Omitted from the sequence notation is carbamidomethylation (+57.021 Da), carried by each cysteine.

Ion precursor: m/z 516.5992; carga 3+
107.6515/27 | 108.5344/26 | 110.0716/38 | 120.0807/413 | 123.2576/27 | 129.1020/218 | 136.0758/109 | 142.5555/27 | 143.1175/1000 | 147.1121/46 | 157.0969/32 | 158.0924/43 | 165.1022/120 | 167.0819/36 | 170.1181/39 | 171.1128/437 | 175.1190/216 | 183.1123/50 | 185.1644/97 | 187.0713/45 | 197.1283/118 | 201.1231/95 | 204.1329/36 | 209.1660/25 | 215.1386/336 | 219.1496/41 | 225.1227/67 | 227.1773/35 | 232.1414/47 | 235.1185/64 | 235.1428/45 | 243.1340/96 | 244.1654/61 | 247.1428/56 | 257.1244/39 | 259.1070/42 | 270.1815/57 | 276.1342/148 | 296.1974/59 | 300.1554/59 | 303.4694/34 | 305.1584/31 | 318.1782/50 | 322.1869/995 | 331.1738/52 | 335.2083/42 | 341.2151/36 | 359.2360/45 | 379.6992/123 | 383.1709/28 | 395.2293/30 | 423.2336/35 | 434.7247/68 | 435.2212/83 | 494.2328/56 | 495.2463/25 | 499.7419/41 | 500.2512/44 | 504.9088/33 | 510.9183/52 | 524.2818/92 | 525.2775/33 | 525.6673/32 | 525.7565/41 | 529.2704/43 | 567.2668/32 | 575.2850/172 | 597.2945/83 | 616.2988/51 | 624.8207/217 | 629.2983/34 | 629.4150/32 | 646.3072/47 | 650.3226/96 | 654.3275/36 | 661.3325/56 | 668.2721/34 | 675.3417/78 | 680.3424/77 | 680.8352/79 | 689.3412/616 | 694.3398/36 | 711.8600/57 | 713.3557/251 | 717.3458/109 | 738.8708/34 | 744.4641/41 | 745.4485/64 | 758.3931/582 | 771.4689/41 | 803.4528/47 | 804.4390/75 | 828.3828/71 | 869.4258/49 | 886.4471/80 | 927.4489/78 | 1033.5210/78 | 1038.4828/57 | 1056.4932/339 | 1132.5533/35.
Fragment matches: imm F at 120.0807, internal GV-28 at 129.1020, a2 at 143.1175, internal GV at 157.0969, y1-17 at 158.0924, b2 at 171.1128, y1 at 175.1190, b3 at 300.1554, y2-17 at 305.1584, y2 at 322.1869, y4 at 494.2328, parent-17^3 at 510.9183, y10^2 at 575.2850, y11^2 at 624.8207, y6 at 650.3226, y12-18^2 at 680.3424, y12^2 at 689.3412, y13^2 at 738.8708
Sequences that fit:
  AVEVDLRDGVGDFR - near certain, 99%
PTMs: none; Elemental formula: C66H106N20O23; Mass error: +1.2 ppm; Intensity explained: 45%; Protein: CsbB (BATR1942_01865, A0ABN3Z5Z7); Species: Bacillus atrophaeus; Stretches of unproven order: D5-D8, G9-V10, G11-D12
Likely interfering peptide: EIVAVFQPHTFTR (3+), giving b2 at 243.1340, y3 at 423.2336, y4 at 524.2818, y6 at 758.3931, y7 at 886.4471, y8 at 1033.5210

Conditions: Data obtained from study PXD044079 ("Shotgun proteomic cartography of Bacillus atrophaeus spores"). Sample species: Bacillus atrophaeus ATCC 9372. For digestion, trypsin was used. The mass spectrometer used for acquisition was Q Exactive HF.